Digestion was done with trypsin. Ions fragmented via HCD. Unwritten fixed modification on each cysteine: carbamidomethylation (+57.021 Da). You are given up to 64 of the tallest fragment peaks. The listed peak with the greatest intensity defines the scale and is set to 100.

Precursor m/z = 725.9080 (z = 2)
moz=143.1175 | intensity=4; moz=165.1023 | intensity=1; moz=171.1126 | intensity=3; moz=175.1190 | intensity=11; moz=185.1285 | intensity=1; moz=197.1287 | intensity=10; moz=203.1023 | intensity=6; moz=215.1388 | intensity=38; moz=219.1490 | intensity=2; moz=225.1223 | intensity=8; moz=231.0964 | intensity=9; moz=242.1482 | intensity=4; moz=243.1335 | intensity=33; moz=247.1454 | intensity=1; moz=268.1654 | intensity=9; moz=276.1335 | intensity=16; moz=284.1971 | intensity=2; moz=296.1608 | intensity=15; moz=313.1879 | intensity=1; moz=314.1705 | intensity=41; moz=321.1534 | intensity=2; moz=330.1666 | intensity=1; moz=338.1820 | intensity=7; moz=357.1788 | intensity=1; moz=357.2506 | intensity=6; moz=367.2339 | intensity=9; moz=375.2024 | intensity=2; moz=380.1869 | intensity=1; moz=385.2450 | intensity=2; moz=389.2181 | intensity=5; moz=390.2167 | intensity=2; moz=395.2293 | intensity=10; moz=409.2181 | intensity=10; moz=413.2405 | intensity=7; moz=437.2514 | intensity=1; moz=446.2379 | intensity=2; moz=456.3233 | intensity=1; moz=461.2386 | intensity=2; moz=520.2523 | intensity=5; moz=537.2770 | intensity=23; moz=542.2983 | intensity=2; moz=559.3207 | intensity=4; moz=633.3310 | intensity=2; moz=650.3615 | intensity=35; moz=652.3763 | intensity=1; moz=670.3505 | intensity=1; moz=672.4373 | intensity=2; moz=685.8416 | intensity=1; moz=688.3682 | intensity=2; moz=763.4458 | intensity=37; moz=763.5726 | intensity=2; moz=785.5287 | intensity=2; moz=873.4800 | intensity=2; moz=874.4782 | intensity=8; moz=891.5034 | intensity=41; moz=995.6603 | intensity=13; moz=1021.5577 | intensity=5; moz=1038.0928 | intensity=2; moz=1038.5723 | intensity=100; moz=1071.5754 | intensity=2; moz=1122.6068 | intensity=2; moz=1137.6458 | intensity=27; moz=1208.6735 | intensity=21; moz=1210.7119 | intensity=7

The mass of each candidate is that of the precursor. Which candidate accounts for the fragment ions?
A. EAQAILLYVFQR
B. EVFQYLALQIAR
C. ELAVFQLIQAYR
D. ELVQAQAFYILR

The answer is C, ELAVFQLIQAYR. Matching b and y ions: 2 for A, 1 for B, 14 for C and 3 for D.

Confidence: high, 99%
Marked peaks: 143.1175 [internal-AV-CO] | 171.1126 [internal-AV] | 175.1190 [y(1)] | 185.1285 [internal-LA] | 215.1388 [a(2)] | 219.1490 [internal-VF-CO] | 225.1223 [b(2)-H2O] | 242.1482 [internal-QL] | 243.1335 [b(2)] | 247.1454 [internal-VF] | 276.1335 [internal-FQ] | 284.1971 [internal-LAV] | 296.1608 [b(3)-H2O] | 313.1879 [internal-IQA] | 314.1705 [b(3)] | 321.1534 [y(2)-NH3] | 338.1820 [y(2)] | 375.2024 [internal-VFQ] | 385.2450 [a(4)] | 389.2181 [internal-FQL] | 395.2293 [b(4)-H2O] | 409.2181 [y(3)] | 413.2405 [b(4)] | 446.2379 [internal-AVFQ] | 520.2523 [y(4)-NH3] | 537.2770 [y(4)] | 542.2983 [b(5)-H2O] | 633.3310 [y(5)-NH3] | 650.3615 [y(5)] | 670.3505 [b(6)-H2O] | 688.3682 [b(6)] | 763.4458 [y(6)] | 874.4782 [y(7)-NH3] | 891.5034 [y(7)] | 1038.5723 [y(8)] | 1137.6458 [y(9)] | 1208.6735 [y(10)]